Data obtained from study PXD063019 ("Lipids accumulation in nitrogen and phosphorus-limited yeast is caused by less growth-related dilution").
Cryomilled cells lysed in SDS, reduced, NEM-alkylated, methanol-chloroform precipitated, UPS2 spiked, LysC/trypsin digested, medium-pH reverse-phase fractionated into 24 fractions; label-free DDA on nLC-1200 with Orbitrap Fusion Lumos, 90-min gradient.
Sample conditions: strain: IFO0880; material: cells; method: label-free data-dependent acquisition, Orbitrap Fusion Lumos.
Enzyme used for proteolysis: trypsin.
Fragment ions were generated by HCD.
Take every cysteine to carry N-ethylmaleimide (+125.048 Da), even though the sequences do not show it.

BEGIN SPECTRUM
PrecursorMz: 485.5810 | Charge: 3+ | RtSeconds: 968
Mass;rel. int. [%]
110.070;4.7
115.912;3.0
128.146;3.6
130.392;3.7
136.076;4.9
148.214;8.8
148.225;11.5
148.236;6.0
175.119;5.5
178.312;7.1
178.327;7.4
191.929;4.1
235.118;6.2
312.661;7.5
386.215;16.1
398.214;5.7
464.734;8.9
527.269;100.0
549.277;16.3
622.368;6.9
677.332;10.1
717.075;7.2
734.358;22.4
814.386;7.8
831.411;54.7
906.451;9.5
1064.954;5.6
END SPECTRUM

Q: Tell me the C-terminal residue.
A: Arginine (R)

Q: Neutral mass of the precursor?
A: 1453.721 Da, from (m/z − 1.00728) × 3.

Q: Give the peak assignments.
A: y(1) +R at 175.119 | y(3) +PN at 386.215 | y(4) +Y at 549.277 | y(5) +Q at 677.332 | y(6) +G at 734.358 | y(7) +P at 831.411 | y(8)^2 +P at 464.734 | b(6) at 527.269 | b(7)^2 +P at 312.661 | b(10) +PGQ at 906.451 | y(7)-17 at 814.386 | immonium Y at 136.076

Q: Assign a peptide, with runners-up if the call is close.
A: RQAGGGPPGQYPNR (0.99)

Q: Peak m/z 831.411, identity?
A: It is y(7) at m/z 831.411: the last 7 residues (PGQYPNR), charge 1+.

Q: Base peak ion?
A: m/z 527.269 corresponds to b(6), i.e. the first 6 residues (RQAGGG), charge 1+.

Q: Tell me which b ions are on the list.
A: b6, b7 and b10.

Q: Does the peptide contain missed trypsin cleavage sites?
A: Yes: after R1 (1 in all).